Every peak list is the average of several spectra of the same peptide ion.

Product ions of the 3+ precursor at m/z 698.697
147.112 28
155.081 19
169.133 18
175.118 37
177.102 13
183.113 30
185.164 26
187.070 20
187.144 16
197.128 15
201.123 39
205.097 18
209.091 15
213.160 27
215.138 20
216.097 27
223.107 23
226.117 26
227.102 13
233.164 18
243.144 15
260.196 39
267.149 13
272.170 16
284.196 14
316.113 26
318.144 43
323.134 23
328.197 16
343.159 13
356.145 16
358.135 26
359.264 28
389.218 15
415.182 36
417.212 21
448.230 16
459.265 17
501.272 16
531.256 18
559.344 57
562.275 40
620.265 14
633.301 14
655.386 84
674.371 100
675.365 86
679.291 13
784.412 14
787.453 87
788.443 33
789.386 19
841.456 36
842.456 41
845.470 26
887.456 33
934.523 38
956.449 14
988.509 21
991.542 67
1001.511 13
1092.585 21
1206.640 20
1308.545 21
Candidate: LDN(+0.98)KPGYVNTGFIDAEVLK (fair, 75%); or LDNKPGYVN(+0.98)TGFIDAEVLK (speculative, 20%)
Taxon: Escherichia coli
Explained peaks (best match):
147.112 28 y(1)
155.081 19 n/a
169.133 18 n/a
175.118 37 n/a
177.102 13 n/a
183.113 30 n/a
185.164 26 n/a
187.070 20 n/a
187.144 16 n/a
197.128 15 n/a
201.123 39 a(2)
205.097 18 n/a
209.091 15 n/a
213.160 27 n/a
215.138 20 n/a
216.097 27 n/a
223.107 23 n/a
226.117 26 n/a
227.102 13 n/a
233.164 18 n/a
243.144 15 n/a
260.196 39 y(2)
267.149 13 n/a
272.170 16 n/a
284.196 14 n/a
316.113 26 internal-DAE
318.144 43 internal-PGY
323.134 23 n/a
328.197 16 n/a
343.159 13 n/a
356.145 16 n/a
358.135 26 n/a
359.264 28 y(3)
389.218 15 n/a
415.182 36 internal-DAEV
417.212 21 internal-PGYV
448.230 16 n/a
459.265 17 n/a
501.272 16 n/a
531.256 18 internal-PGYVN
559.344 57 y(5)
562.275 40 n/a
620.265 14 n/a
633.301 14 n/a
655.386 84 n/a
674.371 100 y(6)
675.365 86 y(6) iso1
679.291 13 n/a
784.412 14 n/a
787.453 87 y(7)
788.443 33 y(7) iso1
789.386 19 n/a
841.456 36 n/a
842.456 41 n/a
845.470 26 n/a
887.456 33 n/a
934.523 38 y(8)
956.449 14 n/a
988.509 21 n/a
991.542 67 y(9)
1001.511 13 n/a
1092.585 21 y(10)
1206.640 20 y(11)
1308.545 21 n/a

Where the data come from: Sample origin: Escherichia coli. These are HCD spectra.